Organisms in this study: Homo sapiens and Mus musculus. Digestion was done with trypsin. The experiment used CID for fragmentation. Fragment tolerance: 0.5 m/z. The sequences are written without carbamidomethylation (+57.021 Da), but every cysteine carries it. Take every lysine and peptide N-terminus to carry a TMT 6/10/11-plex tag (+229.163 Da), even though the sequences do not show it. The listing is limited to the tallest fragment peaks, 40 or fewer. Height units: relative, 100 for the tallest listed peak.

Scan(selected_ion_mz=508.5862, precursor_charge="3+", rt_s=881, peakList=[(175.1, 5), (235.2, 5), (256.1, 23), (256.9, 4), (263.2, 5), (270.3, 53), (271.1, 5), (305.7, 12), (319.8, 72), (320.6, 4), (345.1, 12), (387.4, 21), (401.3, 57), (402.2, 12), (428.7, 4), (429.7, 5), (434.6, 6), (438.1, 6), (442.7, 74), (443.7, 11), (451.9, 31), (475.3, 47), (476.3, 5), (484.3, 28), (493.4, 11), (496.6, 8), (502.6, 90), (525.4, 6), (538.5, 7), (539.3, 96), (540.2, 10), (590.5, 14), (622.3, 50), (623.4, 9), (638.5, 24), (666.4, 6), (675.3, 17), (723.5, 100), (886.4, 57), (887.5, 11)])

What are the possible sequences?
DGHVYTFGQDR 99%

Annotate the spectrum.
- y1, 175.1
- b3(2+), 270.3
- b4(2+), 319.8
- b1, 345.1
- b5(2+), 401.3
- y7-H2O(2+), 434.6
- b6-H2O(2+), 442.7
- b6(2+), 451.9
- y4, 475.3
- y4 iso1, 476.3
- y8-H2O(2+), 484.3
- y8(2+), 493.4
- parent-H2O(3+), 502.6
- b7(2+), 525.4
- b3, 539.3
- b3 iso1, 540.2
- y10(2+), 590.5
- y5, 622.3
- y5 iso1, 623.4
- b4, 638.5
- b10-H2O(2+), 666.4
- b10(2+), 675.3
- y6, 723.5
- y7, 886.4
- y7 iso1, 887.5

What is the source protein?
Probable E3 ubiquitin-protein ligase HERC1 (HERC1, Q15751, Homo sapiens), residues 4257 to 4267 (not unique: other genes encoding it, 1).